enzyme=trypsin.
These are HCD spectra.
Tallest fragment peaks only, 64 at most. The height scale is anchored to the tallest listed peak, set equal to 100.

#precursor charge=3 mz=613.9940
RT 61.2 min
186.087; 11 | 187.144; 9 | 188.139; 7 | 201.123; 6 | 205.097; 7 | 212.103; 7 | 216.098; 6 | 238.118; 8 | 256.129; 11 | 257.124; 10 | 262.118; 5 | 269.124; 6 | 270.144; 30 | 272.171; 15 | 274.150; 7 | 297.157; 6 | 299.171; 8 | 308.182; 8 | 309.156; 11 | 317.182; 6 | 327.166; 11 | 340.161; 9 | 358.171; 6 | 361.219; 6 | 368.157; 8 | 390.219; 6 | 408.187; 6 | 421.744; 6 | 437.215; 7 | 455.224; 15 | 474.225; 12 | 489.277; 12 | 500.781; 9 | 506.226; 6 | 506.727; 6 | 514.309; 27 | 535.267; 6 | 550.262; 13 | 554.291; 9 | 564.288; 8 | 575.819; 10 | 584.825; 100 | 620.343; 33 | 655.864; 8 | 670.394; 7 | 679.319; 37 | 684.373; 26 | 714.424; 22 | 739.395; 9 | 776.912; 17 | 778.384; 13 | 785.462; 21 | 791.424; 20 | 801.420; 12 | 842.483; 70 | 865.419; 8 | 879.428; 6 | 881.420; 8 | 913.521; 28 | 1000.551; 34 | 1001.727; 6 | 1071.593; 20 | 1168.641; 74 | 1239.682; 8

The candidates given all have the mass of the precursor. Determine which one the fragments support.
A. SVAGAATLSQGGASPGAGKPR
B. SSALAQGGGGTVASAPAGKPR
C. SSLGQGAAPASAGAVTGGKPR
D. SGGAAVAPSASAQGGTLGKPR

SSLGQGAAPASAGAVTGGKPR, choice C. Matched b and y ions stand at 1 for A, 3 for B, 18 for C and 4 for D.

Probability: 0.99
Fragment ions: 186.09 is int. GQ, 201.12 is int. SL, 216.10 is int. SAG, 238.12 is int. PAS-H2O, 256.13 is int. PAS, 257.12 is int. QGA, 270.14 is b(3)-H2O+, 272.17 is y(2)+, 297.16 is int. GAAP, 299.17 is int. LGQ, 308.18 is y(6)++, 327.17 is b(4)-H2O+, 421.74 is y(9)++, 455.22 is b(5)-H2O+, 500.78 is y(11)++, 514.31 is y(5)+, 575.82 is y(13)-H2O++, 584.83 is y(13)++, 620.34 is y(14)++, 655.86 is y(15)++, 684.37 is y(16)++, 714.42 is y(7)+, 739.40 is y(17)-H2O++, 776.91 is y(18)++, 785.46 is y(8)+, 842.48 is y(9)+, 913.52 is y(10)+, 1000.55 is y(11)+, 1071.59 is y(12)+, 1168.64 is y(13)+, 1239.68 is y(14)+